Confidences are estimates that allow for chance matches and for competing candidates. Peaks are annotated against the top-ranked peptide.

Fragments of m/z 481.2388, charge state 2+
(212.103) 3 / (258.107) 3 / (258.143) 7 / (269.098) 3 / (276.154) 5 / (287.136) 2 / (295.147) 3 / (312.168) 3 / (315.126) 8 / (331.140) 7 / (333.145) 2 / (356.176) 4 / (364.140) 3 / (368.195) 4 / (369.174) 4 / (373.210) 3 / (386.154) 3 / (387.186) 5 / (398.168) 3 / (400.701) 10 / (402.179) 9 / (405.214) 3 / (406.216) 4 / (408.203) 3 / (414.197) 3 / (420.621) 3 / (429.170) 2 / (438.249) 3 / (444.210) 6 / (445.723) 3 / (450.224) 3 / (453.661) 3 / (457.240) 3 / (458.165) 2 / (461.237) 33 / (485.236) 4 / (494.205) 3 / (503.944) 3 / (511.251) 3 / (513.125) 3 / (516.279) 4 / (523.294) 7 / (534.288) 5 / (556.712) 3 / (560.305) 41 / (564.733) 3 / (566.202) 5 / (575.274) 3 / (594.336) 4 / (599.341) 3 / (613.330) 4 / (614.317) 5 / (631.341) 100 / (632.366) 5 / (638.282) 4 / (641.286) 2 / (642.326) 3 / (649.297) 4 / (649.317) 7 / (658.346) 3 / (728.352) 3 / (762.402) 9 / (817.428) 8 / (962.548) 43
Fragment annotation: 276.15 [y2], 461.24 [y4], 560.31 [y5], 631.34 [y6], 817.43 [y7], 331.14 [b3], 402.18 [b4], 258.14 [y2-H2O], 387.19 [y3-NH3], 444.21 [y4-NH3], 613.33 [y6-H2O], 614.32 [y6-NH3], 400.70 [y7-NH3^2], 258.11 [int QE], 414.20 [int VGQE]
Plausible peptides:
* SGWAVGQEK (confidence 0.99)
Modifications: none | Chemical formula: C42H64N12O14 | Mass error: -3.6 ppm | Explained intensity: 53% | Bond coverage: 5 of 8 | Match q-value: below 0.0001 | Protein's organism: Caulobacter vibrioides

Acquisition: Sample from Caulobacter vibrioides NA1000. Washed cell pellets lysed by pressure disruption with 0.01% SDS; FASP with DTT/iodoacetamide and overnight trypsin digestion; nanoElute C18 25 cm nano-LC coupled to timsTOF Pro, DDA-PASEF, Mascot search. Conditions of this sample: strain: NA1000; material: whole cells. Proteins were subjected to digestion with trypsin. Tandem mass spectra were obtained on timsTOF Pro.